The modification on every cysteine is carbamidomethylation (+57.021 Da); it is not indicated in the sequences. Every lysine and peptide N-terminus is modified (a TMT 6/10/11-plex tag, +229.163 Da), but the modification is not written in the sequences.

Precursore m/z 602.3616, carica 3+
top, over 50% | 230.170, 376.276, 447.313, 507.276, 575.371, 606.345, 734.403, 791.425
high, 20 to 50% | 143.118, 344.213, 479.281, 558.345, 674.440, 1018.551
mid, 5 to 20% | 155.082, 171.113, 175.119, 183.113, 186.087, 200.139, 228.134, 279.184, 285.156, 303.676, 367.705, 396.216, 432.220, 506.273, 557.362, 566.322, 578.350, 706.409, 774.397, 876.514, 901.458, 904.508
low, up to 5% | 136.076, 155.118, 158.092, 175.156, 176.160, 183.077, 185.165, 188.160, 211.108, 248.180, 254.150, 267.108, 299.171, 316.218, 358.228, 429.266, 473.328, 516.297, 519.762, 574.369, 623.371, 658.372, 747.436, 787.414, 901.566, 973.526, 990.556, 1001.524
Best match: NYVQGINLVQAK (confident)
Elemental formula: C76[13C]8H139N19[15N]2O22 | Calculated mass: 1804.0613 Da | Error: +0.9 ppm | Bonds covered: 11 of 11 | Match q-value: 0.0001 | Protein match: Large ribosomal subunit protein bL12m (Mrpl12, Q9DB15) | Protein's organism: Mus musculus | Order not fixed by the main ion series: none
Peak identities:
y1+ 376.276
y2+ 447.313
y3+ 575.371
y4+ 674.440
y6+ 901.566
b1+ 344.213
b2+ 507.276
b3+ 606.345
b4+ 734.403
b5+ 791.425
b6+ 904.508
b7+ 1018.551
y3-H2O+ 557.362
y3-NH3+ 558.345
b5-NH3+ 774.397
b7-NH3+ 1001.524
a1+ 316.218
a2+ 479.281
a3+ 578.350
a4+ 706.409
a6+ 876.514
a7+ 990.556
int(GI-CO) 143.118
int(QG-CO) 158.092
int(GI) 171.113
int(QG) 186.087
int(VQ-CO) 200.139
int(VQ) 228.134
int(VQG) 285.156
int(QGI) 299.171
imm. Y 136.076
cleaved tag 230.170

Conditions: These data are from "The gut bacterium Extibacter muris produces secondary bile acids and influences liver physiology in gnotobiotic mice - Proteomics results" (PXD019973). The sample was taken from Mus musculus. Recorded for this sample: material: liver. The digestion used trypsin. MS/MS acquired on Q Exactive HF.